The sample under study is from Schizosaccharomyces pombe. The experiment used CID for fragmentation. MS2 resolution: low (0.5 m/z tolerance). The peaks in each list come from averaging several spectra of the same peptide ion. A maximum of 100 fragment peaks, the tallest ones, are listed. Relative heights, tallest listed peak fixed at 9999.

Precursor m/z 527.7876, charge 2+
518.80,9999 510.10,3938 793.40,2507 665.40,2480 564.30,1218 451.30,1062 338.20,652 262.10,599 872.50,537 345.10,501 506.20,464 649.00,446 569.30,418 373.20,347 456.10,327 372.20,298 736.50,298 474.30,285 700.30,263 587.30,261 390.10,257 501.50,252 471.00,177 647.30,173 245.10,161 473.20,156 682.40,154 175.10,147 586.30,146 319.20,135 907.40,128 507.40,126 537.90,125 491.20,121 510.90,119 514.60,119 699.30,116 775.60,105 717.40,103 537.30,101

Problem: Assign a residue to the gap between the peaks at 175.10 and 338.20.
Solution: That is a gap of 163.10, so it matches tyrosine (Y) (residue mass 163.06).

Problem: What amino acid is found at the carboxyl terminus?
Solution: Arginine [R].

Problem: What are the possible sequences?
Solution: FNGATIIYR
Probability correct: 99%
Runners-up: none

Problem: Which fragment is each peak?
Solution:
y1 175.10
b2 262.10
y2 338.20
b4-H2O 372.20
b4-NH3 373.20
b4 390.10
y3 451.30
b5-NH3 474.30
b5 491.20
precursor-H2O(2+) 518.80
y4 564.30
b6-NH3 587.30
y5 665.40
b7-NH3 700.30
b7 717.40
y6 736.50
y7 793.40

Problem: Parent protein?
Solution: Protein yop1 (yop1, Q9UU91), residues 130 to 138.

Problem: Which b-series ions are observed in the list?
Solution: b2, b4, b5 and b7.

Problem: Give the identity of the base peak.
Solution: That peak, m/z 518.80, is precursor-H2O(2+): the whole peptide after loss of water.

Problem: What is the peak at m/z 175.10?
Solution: Peak m/z 175.10 -> y1: the last residue (R), charge 1+.